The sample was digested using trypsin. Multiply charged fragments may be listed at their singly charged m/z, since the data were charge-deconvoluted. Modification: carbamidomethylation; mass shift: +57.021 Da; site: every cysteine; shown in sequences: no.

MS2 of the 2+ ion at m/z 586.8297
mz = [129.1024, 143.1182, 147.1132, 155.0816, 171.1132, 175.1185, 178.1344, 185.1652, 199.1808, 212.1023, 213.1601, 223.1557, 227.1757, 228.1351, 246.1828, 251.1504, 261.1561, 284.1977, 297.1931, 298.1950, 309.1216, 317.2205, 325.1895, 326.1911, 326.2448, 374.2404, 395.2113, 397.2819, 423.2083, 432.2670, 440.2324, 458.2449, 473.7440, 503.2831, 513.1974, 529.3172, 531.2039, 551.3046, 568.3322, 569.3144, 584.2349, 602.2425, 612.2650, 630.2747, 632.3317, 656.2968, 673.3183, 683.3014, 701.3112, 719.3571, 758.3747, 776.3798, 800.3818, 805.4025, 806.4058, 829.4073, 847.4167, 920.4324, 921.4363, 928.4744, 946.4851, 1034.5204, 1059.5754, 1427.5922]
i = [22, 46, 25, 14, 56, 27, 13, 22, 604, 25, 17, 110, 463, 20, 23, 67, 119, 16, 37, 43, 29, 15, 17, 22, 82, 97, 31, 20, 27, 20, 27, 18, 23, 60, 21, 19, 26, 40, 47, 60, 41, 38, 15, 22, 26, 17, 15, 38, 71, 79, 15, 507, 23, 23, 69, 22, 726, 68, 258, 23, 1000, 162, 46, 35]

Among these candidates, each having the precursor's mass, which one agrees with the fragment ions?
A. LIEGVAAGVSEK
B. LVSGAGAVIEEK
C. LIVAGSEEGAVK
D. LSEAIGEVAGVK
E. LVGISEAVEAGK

Answer: C
The matched b and y ions number 5 for A, 3 for B, 15 for C, 4 for D and 4 for E.

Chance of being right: 99%
Marked peaks: 147.1132 y1 | 246.1828 y2 | 317.2205 y3 | 374.2404 y4 | 503.2831 y5 | 632.3317 y6 | 719.3571 y7 | 776.3798 y8 | 847.4167 y9 | 946.4851 y10 | 473.7440 y10^2 | 1059.5754 y11 | 227.1757 b2 | 326.2448 b3 | 397.2819 b4 | 129.1024 y1-18 | 758.3747 y8-18 | 829.4073 y9-18 | 928.4744 y10-18 | 199.1808 a2 | 143.1182 internal-VA-28 | 171.1132 internal-VA | 185.1652 internal-IV-28 | 213.1601 internal-IV | 228.1351 internal-VAG | 284.1977 internal-IVA